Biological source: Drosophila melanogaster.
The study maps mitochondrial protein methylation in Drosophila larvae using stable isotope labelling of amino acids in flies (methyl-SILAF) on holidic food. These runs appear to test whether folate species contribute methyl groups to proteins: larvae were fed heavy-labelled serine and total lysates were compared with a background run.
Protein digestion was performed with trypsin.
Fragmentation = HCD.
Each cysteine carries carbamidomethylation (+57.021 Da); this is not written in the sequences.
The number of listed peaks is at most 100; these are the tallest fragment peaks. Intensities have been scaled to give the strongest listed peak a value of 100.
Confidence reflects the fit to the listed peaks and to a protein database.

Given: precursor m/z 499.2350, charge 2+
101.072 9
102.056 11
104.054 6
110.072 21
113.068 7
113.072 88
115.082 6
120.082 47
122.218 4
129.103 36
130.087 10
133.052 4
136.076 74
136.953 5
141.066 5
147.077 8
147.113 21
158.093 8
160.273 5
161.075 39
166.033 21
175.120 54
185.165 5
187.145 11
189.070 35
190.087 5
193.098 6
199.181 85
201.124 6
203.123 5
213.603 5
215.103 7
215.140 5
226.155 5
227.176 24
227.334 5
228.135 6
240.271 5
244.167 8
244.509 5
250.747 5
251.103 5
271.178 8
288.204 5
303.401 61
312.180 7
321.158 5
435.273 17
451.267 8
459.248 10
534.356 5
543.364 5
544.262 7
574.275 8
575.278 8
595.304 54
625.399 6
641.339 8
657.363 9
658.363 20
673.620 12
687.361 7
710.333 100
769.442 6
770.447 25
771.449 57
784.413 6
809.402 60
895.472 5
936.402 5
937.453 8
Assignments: imm. M at 104.05, imm. F at 120.08, y1-NH3 at 158.09, a2 at 161.08, y1 at 175.12, b2 at 189.07, y2-NH3 at 271.18, y2 at 288.20, y3 at 435.27, y4 at 595.30, y5 at 710.33, y6 at 809.40
Suggested sequence: GMVDCFIR
P(correct): 99%
PTMs: only the fixed ones | Molecular formula: C42H68N12O12S2 | Calculated mass: 996.4521 Da | Protein: ADP,ATP carrier protein (sesB, Q26365) | Organism: Drosophila melanogaster | Order not shown by the fragments: G1-M2